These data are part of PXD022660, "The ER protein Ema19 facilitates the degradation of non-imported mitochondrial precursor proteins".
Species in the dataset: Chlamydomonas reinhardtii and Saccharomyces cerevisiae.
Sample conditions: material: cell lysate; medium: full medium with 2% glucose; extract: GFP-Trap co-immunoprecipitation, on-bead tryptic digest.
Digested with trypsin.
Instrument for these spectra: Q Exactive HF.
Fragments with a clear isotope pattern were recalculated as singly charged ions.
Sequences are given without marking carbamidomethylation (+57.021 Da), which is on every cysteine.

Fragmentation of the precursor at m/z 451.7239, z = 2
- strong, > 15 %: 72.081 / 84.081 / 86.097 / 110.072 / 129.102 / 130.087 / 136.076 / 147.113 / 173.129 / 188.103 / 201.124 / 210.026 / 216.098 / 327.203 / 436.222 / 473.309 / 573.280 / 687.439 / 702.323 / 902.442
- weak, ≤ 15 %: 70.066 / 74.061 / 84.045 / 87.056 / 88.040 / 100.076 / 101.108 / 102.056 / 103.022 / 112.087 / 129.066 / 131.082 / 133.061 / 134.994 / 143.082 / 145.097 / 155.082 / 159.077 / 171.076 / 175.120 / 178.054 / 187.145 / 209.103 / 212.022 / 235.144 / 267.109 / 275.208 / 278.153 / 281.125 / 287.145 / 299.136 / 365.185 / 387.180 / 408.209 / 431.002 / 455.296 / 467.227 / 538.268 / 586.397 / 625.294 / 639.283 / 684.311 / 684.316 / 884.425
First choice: SLEHASMK
Conf.: 99%
Modifications: none
Precursor error: +0.5 ppm
Share of listed intensity explained: 50%
Protein: CTP synthase 2 (URA8, P38627)
Taxon: Saccharomyces cerevisiae
Precursor neutral mass: 901.433 Da
Residues whose order the peaks leave open: none
Ion assignments: 84.045 (immonium E-H2O), 84.081 (immonium K-NH3), 86.097 (immonium L/I), 101.108 (immonium K), 102.056 (immonium E), 110.072 (immonium H), 129.102 (y1-H2O), 130.087 (y1-NH3), 147.113 (y1), 173.129 (a2), 201.124 (b2), 278.153 (y2), 287.145 (y5²⁺), 365.185 (y3), 408.209 (y7²⁺), 436.222 (y4), 467.227 (b4), 538.268 (b5), 573.280 (y5), 625.294 (b6), 684.311 (y6-H2O), 702.323 (y6), 902.442 (p)